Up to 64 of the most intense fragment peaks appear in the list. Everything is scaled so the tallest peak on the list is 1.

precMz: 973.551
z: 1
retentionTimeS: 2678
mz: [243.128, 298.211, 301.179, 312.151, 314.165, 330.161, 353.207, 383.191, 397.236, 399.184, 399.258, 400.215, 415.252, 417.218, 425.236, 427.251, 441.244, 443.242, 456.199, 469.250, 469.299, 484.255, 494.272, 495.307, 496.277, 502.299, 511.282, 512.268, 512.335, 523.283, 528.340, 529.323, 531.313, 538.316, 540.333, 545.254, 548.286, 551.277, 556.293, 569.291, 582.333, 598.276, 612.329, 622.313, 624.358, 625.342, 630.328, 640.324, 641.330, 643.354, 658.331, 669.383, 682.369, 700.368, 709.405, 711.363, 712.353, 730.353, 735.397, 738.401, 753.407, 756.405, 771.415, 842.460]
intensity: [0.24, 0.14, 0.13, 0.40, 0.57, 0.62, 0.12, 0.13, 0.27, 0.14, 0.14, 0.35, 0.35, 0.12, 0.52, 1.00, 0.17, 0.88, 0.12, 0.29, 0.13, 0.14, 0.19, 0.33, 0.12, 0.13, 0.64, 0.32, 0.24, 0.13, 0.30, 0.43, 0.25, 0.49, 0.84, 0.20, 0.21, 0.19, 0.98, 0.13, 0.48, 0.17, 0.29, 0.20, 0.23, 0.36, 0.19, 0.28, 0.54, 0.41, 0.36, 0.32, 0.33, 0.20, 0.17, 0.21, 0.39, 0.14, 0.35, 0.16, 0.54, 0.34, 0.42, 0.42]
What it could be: {"LESIISGAAL": "very strong, 99%"}
Mods: none; Formula: C43H76N10O15; Bond coverage: 7 of 9; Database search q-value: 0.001; Neutral mass: 972.544 Da
Assigned peaks: b4 (443.242); b3 (330.161); b8-18 (753.407); b5-18 (538.316); b9 (842.460); b8 (771.415); b6 (643.354); b6-18 (625.342); a4 (415.252); y5-18 (400.215); b7-18 (682.369); y6 (531.313); b2 (243.128); b7 (700.368)
Probably co-isolated: IEALLESSL [z=1] - b3 (314.165); b4 (427.251); b5 (540.333); y5 (548.286); b7 (756.405)

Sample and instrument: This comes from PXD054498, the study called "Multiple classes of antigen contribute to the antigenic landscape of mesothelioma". The material is from Homo sapiens. Note that the peptides were measured with no protease digestion. Instrument: Bruker Daltonics timsTOF series.